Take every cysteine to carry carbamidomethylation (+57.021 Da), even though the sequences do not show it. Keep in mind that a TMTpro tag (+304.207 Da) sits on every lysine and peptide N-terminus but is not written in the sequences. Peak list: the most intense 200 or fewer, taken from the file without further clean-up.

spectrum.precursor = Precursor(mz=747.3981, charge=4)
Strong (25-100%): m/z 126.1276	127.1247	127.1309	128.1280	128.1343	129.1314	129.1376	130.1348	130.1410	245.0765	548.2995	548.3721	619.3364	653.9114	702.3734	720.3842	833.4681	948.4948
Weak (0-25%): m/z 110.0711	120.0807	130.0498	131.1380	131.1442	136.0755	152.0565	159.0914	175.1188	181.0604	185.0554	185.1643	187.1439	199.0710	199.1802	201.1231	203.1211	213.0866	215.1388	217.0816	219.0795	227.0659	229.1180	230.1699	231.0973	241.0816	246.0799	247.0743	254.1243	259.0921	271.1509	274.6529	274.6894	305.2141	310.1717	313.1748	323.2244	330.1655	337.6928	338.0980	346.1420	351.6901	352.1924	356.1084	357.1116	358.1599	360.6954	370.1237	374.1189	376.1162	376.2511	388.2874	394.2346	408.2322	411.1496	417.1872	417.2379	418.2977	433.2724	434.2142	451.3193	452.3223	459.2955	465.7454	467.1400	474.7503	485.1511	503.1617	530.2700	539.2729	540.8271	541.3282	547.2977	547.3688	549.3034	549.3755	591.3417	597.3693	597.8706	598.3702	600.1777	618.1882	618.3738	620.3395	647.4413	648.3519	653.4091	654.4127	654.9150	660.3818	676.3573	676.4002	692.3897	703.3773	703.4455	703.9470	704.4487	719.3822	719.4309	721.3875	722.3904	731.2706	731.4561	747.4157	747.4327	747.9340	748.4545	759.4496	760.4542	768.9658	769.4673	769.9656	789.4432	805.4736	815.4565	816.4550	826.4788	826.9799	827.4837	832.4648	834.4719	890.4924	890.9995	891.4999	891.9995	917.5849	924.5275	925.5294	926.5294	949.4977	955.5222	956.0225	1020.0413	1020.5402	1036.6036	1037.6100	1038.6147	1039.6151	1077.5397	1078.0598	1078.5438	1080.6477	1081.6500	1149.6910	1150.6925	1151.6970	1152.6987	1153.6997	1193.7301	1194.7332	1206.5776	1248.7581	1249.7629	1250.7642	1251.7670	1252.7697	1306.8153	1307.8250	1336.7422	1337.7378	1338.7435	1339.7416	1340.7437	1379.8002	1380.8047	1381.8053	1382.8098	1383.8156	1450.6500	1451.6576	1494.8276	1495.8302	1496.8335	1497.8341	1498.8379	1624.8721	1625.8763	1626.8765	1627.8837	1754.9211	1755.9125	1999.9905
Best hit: QDATLDEEEDMVIIYNRVPK
Confidence: almost certain, 99%
PTMs: only the fixed ones; Chemical formula: C118[13C]14H214N28[15N]4O43S; Mass error: +0.6 ppm; Cleavages seen: 18 of 19; Protein match: Heparan sulfate 2-O-sulfotransferase 1 (HS2ST1, Q7LGA3); Organism: Homo sapiens
Fragment annotation: 126.13 tag reporter, 127.12 tag reporter, 127.13 tag reporter, 128.13 tag reporter, 128.13 tag reporter, 129.13 tag reporter, 129.14 tag reporter, 130.13 tag reporter, 130.14 tag reporter, 131.14 tag reporter, 131.14 tag reporter, 136.08 imm(Y), 187.14 internal TL-CO, 201.12 internal LD-CO, 215.14 internal TL, 217.08 internal DE-CO, 219.08 internal DM-CO, 227.07 internal DE-H2O, 229.12 internal LD, 231.10 internal EE-CO, 241.08 internal EE-H2O, 245.08 internal DE, 246.08 internal DE iso1, 247.07 internal DM, 259.09 internal EE, 271.15 internal NR, 274.69 y2++, 305.21 tag ion, 330.17 internal TLD, 346.14 internal DMV, 356.11 internal DEE-H2O, 357.11 internal DEE-H2O iso1, 358.16 internal LDE, 374.12 internal DEE, 376.12 internal EDM, 433.27 b1, 434.21 internal YNR, 451.32 y1, 452.32 y1 iso1, 459.30 y5++, 503.16 internal DEEE, 540.83 y6++, 541.33 y6++ iso1, 547.30 internal IYNR, 548.30 b2, 548.37 y2, 549.30 b2 iso1, 549.38 y2 iso1, 591.34 a3, 597.37 y7++, 597.87 y7++ iso1, 598.37 y7++ iso2, 619.34 b3, 620.34 b3 iso1, 647.44 y3, 653.91 y8++, 654.41 y8++ iso1, 654.92 y8++ iso2, 692.39 a4, 702.37 b4-H2O, 703.38 b4-H2O iso1, 703.45 y9++, 703.95 y9++ iso1, 704.45 y9++ iso2, 720.38 b4, 721.39 b4 iso1, 722.39 b4 iso2, 768.97 y10++, 769.47 y10++ iso1, 769.97 y10++ iso2, 805.47 a5, 815.46 b5-H2O, 816.46 b5-H2O iso1, 826.48 y11++, 826.98 y11++ iso1, 827.48 y11++ iso2, 833.47 b5, 834.47 b5 iso1, 891.00 y12++, 891.50 y12++ iso1, 892.00 y12++ iso2, 917.58 y5, 948.49 b6, 949.50 b6 iso1, 955.52 y13++, 956.02 y13++ iso1, 1020.04 y14++, 1020.54 y14++ iso1, 1077.54 b7, 1078.54 b7 iso1, 1080.65 y6, 1081.65 y6 iso1, 1193.73 y7, 1194.73 y7 iso1, 1206.58 b8, 1306.82 y8, 1307.83 y8 iso1, 1450.65 b10, 1451.66 b10 iso1

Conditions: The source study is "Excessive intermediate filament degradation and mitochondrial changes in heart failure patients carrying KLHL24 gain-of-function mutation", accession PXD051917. Sample: Homo sapiens. Protein cleavage by trypsin. Mass spectrometer Orbitrap Exploris 480, fragmentation HCD.